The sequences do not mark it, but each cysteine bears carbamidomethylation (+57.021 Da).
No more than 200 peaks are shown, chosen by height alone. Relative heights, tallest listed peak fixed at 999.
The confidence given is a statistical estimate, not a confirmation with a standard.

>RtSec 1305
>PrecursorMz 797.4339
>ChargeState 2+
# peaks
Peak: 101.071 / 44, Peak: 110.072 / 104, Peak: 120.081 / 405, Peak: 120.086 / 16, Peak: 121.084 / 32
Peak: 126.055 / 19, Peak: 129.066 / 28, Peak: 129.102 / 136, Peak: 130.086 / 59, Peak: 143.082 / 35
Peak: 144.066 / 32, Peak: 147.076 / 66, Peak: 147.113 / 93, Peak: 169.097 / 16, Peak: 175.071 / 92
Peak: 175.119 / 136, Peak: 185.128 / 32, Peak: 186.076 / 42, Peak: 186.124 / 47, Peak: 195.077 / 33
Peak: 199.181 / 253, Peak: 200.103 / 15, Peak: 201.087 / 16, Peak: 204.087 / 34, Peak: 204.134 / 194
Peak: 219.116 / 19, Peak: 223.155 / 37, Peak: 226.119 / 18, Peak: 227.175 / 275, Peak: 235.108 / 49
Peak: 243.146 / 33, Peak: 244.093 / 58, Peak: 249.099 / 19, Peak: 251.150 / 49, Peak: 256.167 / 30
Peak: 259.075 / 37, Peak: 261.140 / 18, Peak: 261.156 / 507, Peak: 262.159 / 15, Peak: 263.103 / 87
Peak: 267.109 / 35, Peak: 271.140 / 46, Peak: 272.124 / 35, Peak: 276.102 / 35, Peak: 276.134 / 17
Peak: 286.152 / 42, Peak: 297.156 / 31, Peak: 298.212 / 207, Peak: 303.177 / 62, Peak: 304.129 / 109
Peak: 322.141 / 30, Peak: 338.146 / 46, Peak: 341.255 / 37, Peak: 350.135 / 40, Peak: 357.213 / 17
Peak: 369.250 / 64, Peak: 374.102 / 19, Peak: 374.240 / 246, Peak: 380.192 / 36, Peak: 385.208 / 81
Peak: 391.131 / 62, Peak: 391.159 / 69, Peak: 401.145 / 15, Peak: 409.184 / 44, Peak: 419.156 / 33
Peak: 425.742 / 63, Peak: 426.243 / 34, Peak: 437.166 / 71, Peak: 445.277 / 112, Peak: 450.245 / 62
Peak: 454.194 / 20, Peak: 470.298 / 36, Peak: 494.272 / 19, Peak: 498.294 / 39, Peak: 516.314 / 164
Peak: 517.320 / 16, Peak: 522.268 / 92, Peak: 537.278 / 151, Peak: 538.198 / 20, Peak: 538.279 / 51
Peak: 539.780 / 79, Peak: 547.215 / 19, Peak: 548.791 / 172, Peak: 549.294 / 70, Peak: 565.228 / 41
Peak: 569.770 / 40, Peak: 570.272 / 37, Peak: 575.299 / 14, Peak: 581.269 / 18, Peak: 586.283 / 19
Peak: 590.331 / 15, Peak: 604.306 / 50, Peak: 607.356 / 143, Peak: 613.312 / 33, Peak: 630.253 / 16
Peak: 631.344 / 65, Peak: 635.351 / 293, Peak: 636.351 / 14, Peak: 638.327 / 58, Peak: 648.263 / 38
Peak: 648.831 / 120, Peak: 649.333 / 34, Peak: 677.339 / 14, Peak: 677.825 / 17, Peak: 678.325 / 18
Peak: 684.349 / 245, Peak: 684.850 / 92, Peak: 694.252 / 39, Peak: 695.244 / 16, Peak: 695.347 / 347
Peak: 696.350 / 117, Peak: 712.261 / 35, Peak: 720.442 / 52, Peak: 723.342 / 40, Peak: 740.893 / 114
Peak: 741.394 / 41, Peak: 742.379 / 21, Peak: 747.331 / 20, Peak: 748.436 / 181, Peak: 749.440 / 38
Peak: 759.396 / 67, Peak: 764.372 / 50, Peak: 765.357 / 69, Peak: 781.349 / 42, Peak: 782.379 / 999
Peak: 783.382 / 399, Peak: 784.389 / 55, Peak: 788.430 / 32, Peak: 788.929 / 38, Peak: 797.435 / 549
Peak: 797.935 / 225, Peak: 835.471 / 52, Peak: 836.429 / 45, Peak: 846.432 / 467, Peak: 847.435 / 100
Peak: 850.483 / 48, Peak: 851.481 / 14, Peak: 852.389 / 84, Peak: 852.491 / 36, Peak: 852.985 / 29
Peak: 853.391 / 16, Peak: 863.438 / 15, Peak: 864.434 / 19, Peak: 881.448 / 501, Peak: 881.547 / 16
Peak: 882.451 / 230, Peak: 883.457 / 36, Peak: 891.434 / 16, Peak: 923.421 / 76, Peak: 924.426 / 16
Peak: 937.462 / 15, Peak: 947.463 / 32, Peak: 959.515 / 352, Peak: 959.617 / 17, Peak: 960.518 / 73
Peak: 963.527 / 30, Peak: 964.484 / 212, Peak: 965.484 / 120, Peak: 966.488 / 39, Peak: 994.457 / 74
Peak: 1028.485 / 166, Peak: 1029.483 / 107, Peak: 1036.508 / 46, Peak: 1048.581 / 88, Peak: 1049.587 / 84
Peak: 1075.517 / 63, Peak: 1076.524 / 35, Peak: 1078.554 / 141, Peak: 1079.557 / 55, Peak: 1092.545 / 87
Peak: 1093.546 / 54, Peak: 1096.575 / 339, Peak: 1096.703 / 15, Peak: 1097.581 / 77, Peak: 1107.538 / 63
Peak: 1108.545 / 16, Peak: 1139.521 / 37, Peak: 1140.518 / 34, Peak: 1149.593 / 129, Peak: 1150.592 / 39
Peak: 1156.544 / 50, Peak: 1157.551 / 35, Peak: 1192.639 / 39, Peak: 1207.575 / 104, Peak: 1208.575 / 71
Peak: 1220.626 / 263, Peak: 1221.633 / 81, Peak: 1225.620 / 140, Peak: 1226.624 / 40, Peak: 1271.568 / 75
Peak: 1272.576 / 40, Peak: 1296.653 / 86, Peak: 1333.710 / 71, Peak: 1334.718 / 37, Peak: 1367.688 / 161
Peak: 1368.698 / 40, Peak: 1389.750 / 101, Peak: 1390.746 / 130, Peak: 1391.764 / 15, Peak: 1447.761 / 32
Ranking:
- ILAAEHLSQDAALGGK: confident, 99%
PTMs: none | Formula: C69H116N20O23 | Calculated monoisotopic mass: 1592.8522 Da | Species: Mus musculus | Termini: one end was not made by the enzyme
Peak identities: y1 at 147.113; y2 at 204.134; y3 at 261.156; y4 at 374.240; y5 at 445.277; y6 at 516.314; y7 at 631.344; y8 at 759.396; y9 at 846.432; y10 at 959.515; y11 at 1096.575; y11++ at 548.791; y12 at 1225.620; y12++ at 613.312; y13 at 1296.653; y13++ at 648.831; y14 at 1367.688; y14++ at 684.349; y15++ at 740.893; b2 at 227.175; b3 at 298.212; b4 at 369.250; b5 at 498.294; b6 at 635.351; b7 at 748.436; b8 at 835.471; b9 at 963.527; b10 at 1078.554; b10++ at 539.780; b11 at 1149.593; b11++ at 575.299; b12 at 1220.626; b13 at 1333.710; b15 at 1447.761; y1-H2O at 129.102; y1-NH3 at 130.086; y2-H2O at 186.124; y3-H2O at 243.146; y4-NH3 at 357.213; y8-NH3 at 742.379; y12-H2O++ at 604.306; a2 at 199.181; a4 at 341.255; a5 at 470.298; a6 at 607.356; a7 at 720.442; a12 at 1192.639; precursor-H2O++ at 788.430; precursor++ at 797.435; internal AA at 143.082; internal LA at 185.128; internal AE at 201.087; internal HL-CO at 223.155; internal QD at 244.093; internal EH-H2O at 249.099; internal HL at 251.150; internal LAA at 256.167; internal EH at 267.109; internal AAE at 272.124; internal AEH at 338.146; internal EHL at 380.192; internal LAAE at 385.208; internal AAEH at 409.184; imm Q at 101.071; imm H at 110.072; y3 13C at 262.159; y6 13C at 517.320; y11++ 13C at 549.294; b6 13C at 636.351; y13++ 13C at 649.333; y14++ 13C at 684.850; y15++ 13C at 741.394; b7 13C at 749.440; precursor-H2O++ 13C at 788.929; precursor++ 13C at 797.935; y9 13C at 847.435; y10 13C at 960.518; b10 13C at 1079.557; y11 13C at 1097.581; b11 13C at 1150.592; b12 13C at 1221.633; y12 13C at 1226.624; b13 13C at 1334.718; y14 13C at 1368.698

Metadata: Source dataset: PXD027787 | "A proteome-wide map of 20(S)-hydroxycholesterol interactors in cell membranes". The sample comes from Mus musculus. Biotinylated probe pulldowns from NIH3T3 cell lysates; on-bead reduction, alkylation and trypsin digestion; C18 stage-tip desalting; TMT6/TMT10 labelling or label-free; Orbitrap Eclipse with real-time search and Q Exactive HF. The digestion used trypsin. Fragmentation method: HCD.